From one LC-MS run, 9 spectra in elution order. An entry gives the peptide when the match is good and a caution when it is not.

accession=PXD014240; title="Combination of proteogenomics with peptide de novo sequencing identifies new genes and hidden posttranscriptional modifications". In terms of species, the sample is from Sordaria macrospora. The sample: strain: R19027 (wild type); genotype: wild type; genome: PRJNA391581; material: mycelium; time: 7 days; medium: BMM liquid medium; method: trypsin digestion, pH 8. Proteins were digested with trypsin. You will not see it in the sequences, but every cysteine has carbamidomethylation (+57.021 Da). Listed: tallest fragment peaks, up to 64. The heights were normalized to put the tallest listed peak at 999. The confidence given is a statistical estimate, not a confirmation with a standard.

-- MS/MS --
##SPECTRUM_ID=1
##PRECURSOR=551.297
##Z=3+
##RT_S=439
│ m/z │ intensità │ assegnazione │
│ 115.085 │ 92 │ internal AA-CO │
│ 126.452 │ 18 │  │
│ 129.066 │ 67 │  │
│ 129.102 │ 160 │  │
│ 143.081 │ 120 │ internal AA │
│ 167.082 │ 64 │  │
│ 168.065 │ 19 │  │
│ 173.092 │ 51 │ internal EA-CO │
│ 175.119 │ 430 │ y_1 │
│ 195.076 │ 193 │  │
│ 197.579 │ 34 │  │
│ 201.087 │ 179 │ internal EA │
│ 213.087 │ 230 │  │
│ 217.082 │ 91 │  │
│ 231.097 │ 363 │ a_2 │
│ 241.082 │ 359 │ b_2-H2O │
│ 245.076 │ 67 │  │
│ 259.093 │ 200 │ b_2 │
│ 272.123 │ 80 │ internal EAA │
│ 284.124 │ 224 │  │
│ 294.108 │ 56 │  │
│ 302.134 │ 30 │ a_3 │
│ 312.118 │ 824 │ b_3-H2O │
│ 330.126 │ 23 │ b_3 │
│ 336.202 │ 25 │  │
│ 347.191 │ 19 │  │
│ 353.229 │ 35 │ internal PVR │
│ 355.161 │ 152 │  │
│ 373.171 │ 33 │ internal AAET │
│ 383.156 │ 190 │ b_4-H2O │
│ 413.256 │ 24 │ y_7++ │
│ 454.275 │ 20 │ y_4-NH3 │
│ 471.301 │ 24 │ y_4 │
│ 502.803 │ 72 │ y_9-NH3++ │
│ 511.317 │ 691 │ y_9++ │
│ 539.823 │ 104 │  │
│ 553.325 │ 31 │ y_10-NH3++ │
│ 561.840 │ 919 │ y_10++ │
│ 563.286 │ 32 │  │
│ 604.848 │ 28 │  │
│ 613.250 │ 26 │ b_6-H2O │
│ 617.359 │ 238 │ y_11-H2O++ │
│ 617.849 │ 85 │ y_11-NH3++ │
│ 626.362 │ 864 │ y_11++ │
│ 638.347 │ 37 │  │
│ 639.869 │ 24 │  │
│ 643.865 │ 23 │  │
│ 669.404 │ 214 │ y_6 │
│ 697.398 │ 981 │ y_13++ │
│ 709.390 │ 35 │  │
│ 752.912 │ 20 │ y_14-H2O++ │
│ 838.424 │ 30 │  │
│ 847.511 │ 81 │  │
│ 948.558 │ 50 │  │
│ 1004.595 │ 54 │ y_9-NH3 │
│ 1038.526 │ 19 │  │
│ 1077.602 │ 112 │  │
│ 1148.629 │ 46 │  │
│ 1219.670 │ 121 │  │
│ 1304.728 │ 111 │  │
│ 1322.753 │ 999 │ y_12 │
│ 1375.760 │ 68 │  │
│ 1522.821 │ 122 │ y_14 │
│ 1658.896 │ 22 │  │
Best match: EEAAETPVRPTPAKR
ID confidence: 99%
Protein's organism: Sordaria macrospora

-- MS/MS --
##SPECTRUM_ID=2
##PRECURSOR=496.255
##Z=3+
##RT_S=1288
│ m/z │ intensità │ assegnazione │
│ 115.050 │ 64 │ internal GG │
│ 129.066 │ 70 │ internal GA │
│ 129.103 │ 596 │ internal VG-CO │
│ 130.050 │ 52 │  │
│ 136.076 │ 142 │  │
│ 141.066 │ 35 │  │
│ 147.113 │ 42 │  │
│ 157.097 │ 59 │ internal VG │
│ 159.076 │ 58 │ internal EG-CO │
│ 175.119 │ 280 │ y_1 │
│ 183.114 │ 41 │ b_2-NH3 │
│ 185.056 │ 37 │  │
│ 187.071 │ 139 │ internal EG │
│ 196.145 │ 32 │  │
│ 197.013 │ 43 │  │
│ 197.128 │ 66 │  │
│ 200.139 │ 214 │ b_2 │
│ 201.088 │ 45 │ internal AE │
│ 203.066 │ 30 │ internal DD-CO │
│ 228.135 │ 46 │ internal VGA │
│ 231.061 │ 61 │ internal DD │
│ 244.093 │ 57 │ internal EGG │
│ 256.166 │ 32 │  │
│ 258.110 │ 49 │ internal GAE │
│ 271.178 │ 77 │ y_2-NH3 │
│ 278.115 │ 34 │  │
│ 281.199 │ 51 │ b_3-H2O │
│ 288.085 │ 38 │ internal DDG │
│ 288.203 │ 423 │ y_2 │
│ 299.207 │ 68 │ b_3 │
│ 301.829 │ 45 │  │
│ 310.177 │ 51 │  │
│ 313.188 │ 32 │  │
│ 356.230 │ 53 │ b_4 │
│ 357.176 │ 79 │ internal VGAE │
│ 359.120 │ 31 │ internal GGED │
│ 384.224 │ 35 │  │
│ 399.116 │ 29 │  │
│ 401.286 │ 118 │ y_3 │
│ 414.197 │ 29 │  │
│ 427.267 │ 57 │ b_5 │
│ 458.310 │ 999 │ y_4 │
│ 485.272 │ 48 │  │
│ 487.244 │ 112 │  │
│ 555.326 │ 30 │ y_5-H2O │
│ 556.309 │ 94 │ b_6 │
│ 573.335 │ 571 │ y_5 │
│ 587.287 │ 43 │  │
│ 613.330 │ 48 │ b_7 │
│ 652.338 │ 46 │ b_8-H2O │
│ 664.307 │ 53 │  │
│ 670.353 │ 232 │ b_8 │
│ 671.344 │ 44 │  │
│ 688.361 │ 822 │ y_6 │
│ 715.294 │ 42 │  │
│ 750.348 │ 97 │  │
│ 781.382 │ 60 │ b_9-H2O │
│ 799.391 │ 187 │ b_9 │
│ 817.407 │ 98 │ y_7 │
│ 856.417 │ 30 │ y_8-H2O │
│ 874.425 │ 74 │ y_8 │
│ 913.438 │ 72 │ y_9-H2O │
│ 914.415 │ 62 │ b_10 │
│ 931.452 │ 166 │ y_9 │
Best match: AKVGAEGGEDDGLLR
ID confidence: 98%
Protein's organism: Sordaria macrospora

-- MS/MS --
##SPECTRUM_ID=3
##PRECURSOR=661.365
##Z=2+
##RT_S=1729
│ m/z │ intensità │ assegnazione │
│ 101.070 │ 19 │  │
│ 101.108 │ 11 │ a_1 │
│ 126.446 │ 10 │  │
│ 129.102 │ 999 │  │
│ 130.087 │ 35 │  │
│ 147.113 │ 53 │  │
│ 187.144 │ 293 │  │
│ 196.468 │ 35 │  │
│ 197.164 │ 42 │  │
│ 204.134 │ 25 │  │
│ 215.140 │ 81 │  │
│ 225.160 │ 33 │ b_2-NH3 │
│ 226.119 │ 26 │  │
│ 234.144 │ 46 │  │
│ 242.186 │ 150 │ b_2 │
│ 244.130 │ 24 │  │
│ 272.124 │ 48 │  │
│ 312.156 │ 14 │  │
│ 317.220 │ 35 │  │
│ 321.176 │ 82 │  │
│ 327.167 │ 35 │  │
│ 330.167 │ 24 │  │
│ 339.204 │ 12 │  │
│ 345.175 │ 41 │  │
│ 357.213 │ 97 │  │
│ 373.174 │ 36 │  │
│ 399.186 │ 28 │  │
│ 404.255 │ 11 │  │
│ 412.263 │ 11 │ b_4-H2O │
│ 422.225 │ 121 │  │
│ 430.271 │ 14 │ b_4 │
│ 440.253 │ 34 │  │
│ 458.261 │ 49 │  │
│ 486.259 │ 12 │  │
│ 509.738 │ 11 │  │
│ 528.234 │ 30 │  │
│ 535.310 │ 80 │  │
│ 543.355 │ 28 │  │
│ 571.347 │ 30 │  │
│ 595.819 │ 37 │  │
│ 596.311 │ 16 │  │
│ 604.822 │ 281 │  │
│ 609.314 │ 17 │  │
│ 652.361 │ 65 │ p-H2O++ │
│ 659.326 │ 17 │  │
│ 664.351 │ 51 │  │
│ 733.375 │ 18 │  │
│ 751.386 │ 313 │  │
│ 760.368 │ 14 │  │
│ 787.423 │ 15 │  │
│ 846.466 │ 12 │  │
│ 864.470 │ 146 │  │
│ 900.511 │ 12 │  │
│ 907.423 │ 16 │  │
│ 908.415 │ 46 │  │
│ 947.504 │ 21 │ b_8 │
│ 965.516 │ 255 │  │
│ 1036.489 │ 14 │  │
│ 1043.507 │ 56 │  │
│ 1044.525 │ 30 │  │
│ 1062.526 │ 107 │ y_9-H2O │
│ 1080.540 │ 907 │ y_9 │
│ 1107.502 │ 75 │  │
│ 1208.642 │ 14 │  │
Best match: KLTSPFSWLSR
ID confidence: 35%
Could also be: LRKNNTGYDIK (20%)
Different peptides fit this precursor.

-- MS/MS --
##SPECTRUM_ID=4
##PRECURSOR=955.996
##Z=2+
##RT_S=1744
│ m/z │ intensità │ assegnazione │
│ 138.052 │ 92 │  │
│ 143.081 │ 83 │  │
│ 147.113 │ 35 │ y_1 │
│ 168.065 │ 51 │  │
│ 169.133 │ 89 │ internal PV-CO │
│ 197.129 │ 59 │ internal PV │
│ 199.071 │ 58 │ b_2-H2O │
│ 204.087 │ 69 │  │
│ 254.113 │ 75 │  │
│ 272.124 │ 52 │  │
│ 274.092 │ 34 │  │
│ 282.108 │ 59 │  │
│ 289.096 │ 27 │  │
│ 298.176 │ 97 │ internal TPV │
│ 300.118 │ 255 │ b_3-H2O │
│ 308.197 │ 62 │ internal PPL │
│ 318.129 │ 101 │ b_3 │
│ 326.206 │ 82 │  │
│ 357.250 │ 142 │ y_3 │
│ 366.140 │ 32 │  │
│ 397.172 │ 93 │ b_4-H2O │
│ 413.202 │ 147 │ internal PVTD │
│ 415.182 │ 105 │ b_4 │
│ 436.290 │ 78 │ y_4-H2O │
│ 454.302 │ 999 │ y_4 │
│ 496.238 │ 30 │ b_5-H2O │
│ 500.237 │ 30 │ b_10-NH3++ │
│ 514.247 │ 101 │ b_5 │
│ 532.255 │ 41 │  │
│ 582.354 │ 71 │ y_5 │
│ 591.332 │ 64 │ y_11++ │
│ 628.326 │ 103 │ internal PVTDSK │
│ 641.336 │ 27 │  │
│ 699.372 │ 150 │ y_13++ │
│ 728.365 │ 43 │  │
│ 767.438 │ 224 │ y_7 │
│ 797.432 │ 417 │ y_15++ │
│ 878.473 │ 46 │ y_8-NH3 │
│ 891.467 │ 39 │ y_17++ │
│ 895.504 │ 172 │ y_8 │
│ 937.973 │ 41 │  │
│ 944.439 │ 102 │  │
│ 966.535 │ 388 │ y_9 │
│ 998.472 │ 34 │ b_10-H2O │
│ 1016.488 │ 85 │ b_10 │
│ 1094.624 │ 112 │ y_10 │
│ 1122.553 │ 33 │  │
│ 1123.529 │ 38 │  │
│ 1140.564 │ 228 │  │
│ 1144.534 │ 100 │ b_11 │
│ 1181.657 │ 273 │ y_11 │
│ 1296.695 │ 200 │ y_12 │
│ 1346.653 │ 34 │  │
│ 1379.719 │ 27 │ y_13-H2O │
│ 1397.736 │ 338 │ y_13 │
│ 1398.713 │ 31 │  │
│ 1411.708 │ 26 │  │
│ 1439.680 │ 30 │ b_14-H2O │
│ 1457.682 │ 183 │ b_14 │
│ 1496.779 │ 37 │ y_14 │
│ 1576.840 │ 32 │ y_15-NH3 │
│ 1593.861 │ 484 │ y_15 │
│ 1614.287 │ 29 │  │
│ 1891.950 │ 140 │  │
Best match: (+42.01)-SSTPVTDSKAQGQQPPLK
ID confidence: 99%
Protein's organism: Sordaria macrospora

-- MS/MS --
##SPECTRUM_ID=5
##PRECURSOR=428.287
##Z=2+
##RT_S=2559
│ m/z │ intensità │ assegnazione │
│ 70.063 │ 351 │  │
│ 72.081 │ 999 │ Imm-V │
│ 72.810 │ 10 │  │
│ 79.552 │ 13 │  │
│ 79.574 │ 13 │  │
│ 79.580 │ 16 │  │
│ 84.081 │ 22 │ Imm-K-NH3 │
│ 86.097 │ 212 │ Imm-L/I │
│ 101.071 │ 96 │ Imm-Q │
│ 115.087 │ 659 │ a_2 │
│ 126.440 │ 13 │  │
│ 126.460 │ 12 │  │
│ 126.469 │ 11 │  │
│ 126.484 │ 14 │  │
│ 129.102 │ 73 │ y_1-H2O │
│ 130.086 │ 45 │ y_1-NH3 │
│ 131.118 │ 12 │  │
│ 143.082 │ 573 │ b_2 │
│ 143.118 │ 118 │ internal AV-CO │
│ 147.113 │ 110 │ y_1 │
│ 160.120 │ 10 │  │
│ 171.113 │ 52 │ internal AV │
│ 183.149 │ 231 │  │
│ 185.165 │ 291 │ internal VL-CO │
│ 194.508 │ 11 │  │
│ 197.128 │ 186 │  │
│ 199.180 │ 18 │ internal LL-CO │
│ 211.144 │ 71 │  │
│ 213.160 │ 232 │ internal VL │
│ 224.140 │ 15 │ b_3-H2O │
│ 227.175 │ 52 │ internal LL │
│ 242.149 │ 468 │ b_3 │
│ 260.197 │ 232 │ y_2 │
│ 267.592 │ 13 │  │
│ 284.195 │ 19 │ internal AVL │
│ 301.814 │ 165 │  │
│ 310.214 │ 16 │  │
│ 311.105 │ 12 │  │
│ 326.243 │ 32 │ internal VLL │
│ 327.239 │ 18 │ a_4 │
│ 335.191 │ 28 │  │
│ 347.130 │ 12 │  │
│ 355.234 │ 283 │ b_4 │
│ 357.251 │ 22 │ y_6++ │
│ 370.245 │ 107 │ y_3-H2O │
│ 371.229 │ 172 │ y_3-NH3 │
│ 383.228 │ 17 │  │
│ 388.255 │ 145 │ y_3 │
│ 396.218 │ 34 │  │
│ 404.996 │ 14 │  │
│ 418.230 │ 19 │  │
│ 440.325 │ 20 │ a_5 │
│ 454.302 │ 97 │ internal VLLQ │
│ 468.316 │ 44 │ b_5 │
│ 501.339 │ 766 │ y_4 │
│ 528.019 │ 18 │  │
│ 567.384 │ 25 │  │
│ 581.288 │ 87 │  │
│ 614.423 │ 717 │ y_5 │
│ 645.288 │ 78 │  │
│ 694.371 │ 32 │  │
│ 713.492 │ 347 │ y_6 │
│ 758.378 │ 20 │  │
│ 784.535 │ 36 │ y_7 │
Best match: AAVLLQIK
ID confidence: 99%
Protein's organism: Sordaria macrospora

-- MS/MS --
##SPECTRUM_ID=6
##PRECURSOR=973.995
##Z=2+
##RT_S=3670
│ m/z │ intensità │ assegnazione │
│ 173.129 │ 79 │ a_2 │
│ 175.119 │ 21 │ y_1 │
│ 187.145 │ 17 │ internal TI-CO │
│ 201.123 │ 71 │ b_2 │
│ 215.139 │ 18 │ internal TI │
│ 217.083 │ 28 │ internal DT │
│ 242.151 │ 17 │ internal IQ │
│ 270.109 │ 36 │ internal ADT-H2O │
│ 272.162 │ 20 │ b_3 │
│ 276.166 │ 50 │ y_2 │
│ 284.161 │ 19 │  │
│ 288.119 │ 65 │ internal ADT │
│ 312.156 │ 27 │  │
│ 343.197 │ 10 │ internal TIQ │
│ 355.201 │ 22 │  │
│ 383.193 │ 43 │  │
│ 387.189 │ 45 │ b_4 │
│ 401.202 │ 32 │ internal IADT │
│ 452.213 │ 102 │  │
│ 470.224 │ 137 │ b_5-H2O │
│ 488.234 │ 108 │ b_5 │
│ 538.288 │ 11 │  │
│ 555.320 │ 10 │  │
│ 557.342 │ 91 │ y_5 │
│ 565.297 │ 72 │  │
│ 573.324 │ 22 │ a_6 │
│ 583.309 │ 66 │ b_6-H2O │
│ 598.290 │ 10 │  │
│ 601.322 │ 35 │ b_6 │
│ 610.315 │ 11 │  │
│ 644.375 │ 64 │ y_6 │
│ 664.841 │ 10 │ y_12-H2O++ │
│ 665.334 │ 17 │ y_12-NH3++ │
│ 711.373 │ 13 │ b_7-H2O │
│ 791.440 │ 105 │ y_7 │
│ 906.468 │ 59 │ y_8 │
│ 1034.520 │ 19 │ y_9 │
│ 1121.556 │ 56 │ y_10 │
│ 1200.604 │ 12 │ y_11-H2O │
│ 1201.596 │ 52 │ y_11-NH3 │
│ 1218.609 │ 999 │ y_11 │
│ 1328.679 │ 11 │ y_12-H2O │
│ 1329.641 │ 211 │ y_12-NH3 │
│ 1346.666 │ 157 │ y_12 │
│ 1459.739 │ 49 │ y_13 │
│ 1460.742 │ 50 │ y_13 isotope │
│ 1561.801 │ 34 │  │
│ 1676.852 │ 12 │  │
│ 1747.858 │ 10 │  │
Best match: SIADTIQPSQDFSPAITR
ID confidence: 99%
Protein's organism: Sordaria macrospora

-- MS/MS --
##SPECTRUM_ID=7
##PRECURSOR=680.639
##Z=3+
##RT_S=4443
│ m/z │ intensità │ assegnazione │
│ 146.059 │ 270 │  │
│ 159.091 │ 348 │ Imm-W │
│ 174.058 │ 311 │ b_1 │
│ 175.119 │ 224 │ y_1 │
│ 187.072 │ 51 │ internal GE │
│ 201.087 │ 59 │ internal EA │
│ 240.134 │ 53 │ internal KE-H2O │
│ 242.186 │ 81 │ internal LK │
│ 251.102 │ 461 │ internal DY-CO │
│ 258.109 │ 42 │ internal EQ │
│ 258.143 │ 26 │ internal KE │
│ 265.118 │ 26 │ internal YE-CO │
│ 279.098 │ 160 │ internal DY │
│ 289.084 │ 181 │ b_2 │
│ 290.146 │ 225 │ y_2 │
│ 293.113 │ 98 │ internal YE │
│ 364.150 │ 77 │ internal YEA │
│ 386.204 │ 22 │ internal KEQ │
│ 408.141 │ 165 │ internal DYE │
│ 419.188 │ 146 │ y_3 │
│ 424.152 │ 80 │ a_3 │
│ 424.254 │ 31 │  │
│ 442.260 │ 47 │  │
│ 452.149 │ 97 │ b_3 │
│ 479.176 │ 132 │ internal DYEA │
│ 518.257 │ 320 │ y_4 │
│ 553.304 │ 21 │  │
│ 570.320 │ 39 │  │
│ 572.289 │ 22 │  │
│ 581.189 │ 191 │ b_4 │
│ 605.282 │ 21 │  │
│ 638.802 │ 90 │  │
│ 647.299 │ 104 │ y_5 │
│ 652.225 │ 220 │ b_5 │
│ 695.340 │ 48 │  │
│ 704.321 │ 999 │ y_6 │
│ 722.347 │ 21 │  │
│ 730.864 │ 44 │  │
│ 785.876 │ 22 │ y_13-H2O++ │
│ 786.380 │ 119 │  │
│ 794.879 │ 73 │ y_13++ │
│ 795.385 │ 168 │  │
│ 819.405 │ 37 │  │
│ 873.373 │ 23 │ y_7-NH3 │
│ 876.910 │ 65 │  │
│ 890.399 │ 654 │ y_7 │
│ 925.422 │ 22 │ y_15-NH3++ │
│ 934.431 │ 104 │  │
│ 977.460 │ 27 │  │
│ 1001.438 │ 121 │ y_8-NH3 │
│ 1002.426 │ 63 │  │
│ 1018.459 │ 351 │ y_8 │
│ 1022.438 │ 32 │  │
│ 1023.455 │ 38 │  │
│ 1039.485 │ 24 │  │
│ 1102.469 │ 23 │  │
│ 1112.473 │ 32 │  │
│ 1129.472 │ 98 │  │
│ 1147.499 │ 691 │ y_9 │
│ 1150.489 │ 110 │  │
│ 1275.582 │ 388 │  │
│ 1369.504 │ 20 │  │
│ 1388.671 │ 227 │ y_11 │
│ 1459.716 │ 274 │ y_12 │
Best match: (+42.01)-MDYEALKEQWGEVEDR
ID confidence: 99%
Protein's organism: Sordaria macrospora

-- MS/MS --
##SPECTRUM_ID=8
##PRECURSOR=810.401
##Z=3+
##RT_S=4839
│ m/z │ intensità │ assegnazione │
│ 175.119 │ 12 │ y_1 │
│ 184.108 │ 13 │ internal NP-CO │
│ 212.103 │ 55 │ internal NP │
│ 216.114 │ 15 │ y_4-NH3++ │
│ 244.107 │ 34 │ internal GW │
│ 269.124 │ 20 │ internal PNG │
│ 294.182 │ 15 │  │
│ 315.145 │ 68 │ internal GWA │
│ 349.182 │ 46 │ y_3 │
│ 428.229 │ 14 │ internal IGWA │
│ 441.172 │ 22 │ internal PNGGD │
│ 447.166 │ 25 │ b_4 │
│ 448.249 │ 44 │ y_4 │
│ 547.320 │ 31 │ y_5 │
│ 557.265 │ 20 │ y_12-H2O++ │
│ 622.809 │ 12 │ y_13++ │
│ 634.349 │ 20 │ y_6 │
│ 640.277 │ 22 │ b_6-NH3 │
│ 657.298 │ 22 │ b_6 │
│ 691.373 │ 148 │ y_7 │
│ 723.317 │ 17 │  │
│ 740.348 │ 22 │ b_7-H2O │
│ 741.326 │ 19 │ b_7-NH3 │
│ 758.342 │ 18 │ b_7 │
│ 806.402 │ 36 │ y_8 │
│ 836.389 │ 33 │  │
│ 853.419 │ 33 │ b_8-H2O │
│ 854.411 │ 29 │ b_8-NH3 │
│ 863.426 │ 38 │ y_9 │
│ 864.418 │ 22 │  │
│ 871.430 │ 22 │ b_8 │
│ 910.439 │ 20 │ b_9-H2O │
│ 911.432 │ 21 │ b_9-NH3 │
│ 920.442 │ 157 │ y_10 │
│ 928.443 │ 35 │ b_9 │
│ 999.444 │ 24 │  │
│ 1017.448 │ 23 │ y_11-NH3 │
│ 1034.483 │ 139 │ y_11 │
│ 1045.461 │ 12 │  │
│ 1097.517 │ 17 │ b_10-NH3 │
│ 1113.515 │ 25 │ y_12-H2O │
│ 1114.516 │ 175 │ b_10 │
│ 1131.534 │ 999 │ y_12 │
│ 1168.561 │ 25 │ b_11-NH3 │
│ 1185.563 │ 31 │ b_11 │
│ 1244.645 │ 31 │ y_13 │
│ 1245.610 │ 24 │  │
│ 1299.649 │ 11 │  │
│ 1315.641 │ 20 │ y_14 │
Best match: MSNNPLTIGWALPNGGDGSVVSSR
ID confidence: 99%
Protein's organism: Sordaria macrospora

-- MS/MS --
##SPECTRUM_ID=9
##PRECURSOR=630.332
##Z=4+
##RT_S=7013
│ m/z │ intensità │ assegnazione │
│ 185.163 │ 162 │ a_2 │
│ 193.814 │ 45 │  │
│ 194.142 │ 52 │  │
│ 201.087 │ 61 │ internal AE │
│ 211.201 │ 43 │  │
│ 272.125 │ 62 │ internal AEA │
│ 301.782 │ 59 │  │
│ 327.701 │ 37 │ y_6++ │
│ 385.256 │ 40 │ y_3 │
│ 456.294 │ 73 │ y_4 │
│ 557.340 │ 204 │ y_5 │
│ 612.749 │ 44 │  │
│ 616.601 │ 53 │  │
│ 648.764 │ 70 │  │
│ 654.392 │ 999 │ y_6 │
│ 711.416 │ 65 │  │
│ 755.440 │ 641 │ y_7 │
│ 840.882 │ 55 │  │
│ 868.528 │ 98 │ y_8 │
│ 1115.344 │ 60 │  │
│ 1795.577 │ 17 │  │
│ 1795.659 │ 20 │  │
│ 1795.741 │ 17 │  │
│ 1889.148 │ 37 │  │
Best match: VLGFSDEWFAEAANLITPTAPIR
ID confidence: 90%
Protein's organism: Sordaria macrospora